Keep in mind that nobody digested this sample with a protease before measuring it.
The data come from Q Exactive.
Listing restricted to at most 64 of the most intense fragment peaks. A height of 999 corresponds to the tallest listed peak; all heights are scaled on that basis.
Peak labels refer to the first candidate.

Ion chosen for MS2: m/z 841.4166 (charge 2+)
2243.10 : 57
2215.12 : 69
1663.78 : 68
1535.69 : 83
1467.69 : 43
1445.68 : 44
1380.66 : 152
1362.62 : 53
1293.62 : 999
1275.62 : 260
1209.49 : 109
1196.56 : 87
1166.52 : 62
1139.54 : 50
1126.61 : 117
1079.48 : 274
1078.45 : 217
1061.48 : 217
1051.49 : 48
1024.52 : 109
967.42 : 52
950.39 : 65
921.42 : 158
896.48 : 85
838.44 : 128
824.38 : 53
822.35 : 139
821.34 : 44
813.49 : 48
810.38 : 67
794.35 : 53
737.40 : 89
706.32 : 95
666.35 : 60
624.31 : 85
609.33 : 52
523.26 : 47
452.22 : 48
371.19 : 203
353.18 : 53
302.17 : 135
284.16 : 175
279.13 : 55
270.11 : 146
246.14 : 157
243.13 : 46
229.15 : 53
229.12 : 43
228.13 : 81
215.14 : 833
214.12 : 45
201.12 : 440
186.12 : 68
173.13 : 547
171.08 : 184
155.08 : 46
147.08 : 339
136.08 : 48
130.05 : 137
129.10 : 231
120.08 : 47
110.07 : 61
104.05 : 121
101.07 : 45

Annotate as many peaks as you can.
215.14 y2+ +PV | 609.33 y6+ | 666.35 y7+ +G | 737.40 y8+ +A | 838.44 y9+ +T | 1024.52 y10+ +W | 1139.54 y11+ +D | 1196.56 y12+ +G | 1293.62 y13+ +P | 1380.66 y14+ +S | 201.12 b2+ +SI | 302.17 b3+ +T | 1467.69 b15+ | 1275.62 y13-H2O+ | 284.16 b3-H2O+ | 371.19 b4-H2O+ | 173.13 a2+ | 155.08 int. PG | 270.11 int. PGD | 110.07 imm H

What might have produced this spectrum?
SITSPGDWTAGHVGTPV, probability 99%

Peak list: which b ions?
b2, b3 and b15.

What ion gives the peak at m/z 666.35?
For m/z 666.35, the assignment is y7+: the last 7 residues (GHVGTPV), charge 1+.

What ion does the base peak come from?
The annotation at m/z 1293.62 is y13+, which stands for the last 13 residues (PGDWTAGHVGTPV), charge 1+.

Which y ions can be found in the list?
y2, y6, y7, y8, y9, y10, y11, y12, y13 and y14.